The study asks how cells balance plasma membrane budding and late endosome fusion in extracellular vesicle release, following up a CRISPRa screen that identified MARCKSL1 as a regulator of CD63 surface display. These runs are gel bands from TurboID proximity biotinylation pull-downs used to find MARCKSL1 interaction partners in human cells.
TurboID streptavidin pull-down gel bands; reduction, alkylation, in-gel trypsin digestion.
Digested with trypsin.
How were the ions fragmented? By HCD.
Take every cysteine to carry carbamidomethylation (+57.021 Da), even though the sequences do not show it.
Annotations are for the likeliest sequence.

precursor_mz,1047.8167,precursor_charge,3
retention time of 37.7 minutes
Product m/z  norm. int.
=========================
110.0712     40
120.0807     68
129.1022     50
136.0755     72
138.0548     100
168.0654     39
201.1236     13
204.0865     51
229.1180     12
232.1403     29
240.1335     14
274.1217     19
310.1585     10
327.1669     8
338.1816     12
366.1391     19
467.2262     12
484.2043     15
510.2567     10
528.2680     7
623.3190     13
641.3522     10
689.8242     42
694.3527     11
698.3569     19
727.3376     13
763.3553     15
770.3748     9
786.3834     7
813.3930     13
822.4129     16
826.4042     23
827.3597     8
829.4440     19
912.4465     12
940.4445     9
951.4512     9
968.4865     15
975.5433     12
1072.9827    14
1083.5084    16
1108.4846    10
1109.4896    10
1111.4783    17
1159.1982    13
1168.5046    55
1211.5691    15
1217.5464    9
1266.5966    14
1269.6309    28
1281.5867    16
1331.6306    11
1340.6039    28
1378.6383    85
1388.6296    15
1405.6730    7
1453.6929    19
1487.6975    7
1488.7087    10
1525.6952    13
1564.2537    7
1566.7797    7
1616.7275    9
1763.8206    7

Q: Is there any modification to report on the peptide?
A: The answer is no.

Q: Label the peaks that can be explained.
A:
1378.6383	y12
136.0755	Y immonium
120.0807	F immonium
1168.5046	y10
689.8242	y12++
274.1217	b2
1111.4783	y9
1281.5867	y11
822.4129	y7
1388.6296	b11
763.3553	y13++
623.3190	y5
1525.6952	y13
338.1816	y2
467.2262	y3
694.3527	y6
1488.7087	b12 13C
951.4512	y8
1616.7275	b13
786.3834	internal PKFYSY
1763.8206	b14
1487.6975	b12

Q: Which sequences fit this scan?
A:
* LCVDDPKFYSYVEFPIGCEQAGVEYR (prob. 99%)

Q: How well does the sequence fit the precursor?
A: Expected m/z 1047.8159; deviation +0.7 ppm.